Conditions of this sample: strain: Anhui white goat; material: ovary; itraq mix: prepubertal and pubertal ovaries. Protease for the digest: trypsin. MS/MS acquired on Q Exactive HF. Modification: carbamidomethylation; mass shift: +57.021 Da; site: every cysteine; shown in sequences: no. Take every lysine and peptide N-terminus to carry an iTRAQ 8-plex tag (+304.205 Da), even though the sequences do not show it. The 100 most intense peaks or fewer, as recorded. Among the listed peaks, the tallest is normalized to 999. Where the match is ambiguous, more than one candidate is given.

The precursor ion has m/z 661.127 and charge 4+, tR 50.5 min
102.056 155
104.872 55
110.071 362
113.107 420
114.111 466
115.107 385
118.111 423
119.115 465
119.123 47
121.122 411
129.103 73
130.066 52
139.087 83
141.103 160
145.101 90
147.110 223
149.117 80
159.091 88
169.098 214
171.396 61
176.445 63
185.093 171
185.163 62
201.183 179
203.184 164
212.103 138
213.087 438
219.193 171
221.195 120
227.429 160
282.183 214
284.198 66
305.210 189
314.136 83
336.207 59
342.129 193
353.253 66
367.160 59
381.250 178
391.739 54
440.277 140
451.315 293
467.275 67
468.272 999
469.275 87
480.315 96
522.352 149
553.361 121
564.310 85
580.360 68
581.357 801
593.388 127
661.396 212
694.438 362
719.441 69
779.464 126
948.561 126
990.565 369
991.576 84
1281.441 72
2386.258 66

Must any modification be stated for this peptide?
No, there is none to report.

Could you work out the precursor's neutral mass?
It comes to 2640.479 Da, via (m/z − 1.00728) × 4.

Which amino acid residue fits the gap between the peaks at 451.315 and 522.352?
The gap amounts to 71.037; the matching residue is alanine (A) at residue mass 71.037.

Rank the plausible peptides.
  YILPDEPAIVVHPNWAAK (secure, 99%)

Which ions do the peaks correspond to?
468.27: b1
581.36: b2
114.11: reporter
119.12: reporter
213.09: int(PD)
118.11: reporter
113.11: reporter
121.12: reporter
115.11: reporter
990.57: y6
110.07: imm H
694.44: b3
451.32: y1
342.13: int(PDE)
305.21: tag ion
381.25: int(PAIV)
102.06: imm E
522.35: y2
440.28: a1
212.10: int(PN)
593.39: y3
779.46: y4
553.36: a2
480.32: int(PAIVV)
159.09: imm W
469.28: b1 isotope
564.31: y7++
991.58: y6 isotope
119.12: reporter

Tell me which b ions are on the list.
b1, b2 and b3.

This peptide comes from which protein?
Cell division cycle and apoptosis regulator protein 1 (CCAR1, A0A452DL17), residues 721 to 738 (shared; other genes: 1).

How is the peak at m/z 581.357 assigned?
m/z 581.357, ion b2, the first 2 residues (YI), charge 1+.